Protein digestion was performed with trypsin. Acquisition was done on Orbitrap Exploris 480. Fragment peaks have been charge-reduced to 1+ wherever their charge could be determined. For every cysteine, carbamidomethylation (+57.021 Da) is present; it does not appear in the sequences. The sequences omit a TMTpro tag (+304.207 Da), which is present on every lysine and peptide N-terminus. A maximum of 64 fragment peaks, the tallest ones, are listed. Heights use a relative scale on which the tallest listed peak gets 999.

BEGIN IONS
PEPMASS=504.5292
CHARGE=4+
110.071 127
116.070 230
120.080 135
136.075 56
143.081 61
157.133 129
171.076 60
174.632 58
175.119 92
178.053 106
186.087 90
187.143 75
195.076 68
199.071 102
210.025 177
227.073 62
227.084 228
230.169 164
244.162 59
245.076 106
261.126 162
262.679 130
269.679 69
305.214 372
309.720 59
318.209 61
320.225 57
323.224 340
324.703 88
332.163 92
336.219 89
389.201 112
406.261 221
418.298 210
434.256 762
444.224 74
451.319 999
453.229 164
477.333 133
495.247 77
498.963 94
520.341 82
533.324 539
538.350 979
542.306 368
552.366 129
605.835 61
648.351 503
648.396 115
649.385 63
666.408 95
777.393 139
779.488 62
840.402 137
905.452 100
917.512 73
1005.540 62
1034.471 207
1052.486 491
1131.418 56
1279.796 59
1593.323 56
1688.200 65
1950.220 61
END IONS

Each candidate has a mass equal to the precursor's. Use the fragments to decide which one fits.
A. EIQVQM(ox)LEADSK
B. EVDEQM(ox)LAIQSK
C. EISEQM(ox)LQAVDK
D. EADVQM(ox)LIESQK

B

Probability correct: 99%
Labelled peaks: int DE (245.076); int M(ox)L (261.126); y2^2 (269.679); cleaved tag (305.214); y3-18^2 (324.703); int M(ox)LA (332.163); a1 (406.261); b1 (434.256); y1 (451.319); y2-18 (520.341); b2 (533.324); y2 (538.350); b3 (648.351); y3-18 (648.396); y3-17 (649.385); y3 (666.408); b4 (777.393); y4 (779.488); b5 (905.452); b6-18 (1034.471); b6 (1052.486)